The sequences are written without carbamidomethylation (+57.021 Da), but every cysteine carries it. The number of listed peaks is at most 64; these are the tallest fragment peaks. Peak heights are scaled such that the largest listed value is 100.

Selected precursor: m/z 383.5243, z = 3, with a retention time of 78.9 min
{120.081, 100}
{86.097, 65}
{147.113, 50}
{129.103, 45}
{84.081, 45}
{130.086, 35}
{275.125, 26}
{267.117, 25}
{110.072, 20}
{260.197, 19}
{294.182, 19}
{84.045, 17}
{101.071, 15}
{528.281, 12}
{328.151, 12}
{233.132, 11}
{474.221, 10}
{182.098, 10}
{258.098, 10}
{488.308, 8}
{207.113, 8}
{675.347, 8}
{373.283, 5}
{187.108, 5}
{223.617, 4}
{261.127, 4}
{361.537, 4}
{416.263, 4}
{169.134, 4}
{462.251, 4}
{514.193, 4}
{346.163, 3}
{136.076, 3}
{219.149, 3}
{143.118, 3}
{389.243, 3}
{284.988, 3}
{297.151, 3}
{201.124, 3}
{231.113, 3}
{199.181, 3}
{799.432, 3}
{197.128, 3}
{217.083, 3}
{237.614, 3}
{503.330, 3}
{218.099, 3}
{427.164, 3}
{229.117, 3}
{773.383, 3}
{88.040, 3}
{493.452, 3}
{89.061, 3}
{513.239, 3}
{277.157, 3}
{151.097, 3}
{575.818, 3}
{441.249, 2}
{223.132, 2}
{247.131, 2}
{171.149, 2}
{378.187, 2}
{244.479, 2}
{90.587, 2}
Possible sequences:
1. HHAQFSFFK	confident
Mass error: -4.6 ppm; Share of listed intensity explained: 61%; Cleavages seen: 7 of 8; Neutral mass: 1147.551 Da
Assignments: 84.045 imm(Q-17), 84.081 imm(K-17), 101.071 imm(Q), 110.072 imm(H), 120.081 imm(F), 129.103 y_1-18, 130.086 y_1-17, 147.113 y_1, 237.614 b_4^2, 247.131 a_2, 275.125 b_2, 277.157 y_2-17, 294.182 y_2, 328.151 b_3-18, 346.163 b_3, 441.249 y_3, 474.221 b_4, 528.281 y_4, 675.347 y_5

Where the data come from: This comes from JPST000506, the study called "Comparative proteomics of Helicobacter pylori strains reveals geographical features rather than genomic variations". Experimental condition: organism: Helicobacter pylori. Proteolysis: trypsin.